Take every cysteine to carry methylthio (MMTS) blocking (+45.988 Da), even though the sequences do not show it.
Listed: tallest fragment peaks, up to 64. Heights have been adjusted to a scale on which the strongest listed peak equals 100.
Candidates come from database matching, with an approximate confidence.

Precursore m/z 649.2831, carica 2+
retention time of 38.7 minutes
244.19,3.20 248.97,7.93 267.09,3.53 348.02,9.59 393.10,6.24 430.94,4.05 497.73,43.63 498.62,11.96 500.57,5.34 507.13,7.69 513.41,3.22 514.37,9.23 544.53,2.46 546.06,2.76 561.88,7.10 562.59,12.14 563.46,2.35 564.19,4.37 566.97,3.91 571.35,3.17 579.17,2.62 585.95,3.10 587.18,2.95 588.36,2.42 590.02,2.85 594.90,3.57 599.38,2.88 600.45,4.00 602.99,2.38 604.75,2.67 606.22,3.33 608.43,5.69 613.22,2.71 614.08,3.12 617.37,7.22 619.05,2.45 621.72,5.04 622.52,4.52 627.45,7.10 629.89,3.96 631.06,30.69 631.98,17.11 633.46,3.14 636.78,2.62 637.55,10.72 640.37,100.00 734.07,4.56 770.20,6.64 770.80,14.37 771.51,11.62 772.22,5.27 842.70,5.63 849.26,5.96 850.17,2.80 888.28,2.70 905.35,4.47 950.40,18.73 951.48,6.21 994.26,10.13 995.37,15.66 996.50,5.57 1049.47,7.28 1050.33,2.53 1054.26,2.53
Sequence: M[Oxidation]TVTDQVNCPK
Confidence: 0.99
Elemental formula: C51H88N14O19S3; Precursor mass error: +0.3 ppm; Share of listed intensity explained: 38%; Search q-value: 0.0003; Source protein: Apolipoprotein D (APOD, P05090); Protein positions: 177-187; Organism: Homo sapiens; Order not shown by the fragments: M1-T2, P10-K11
Matched peaks:
244.19 y2
248.97 b2
348.02 b3
393.10 y3
507.13 y4
546.06 b5-H2O
564.19 b5
606.22 y5
640.37 p-H2O²⁺
849.26 y7
850.17 y7 M+1
888.28 b8-NH3
905.35 b8
950.40 y8
951.48 y8 M+1
1049.47 y9
1050.33 y9 M+1
1054.26 b9

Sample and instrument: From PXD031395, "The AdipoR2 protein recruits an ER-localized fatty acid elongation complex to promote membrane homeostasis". Species listed for the study: Caenorhabditis elegans and Homo sapiens. Recorded for this sample: material: whole worms; extract: anti-HA immunoprecipitate; method: Orbitrap Fusion, CID ion trap. The peptides come from proteins digested with trypsin. Fragmentation technique: CID. Fragment m/z values are accurate only to about 0.5.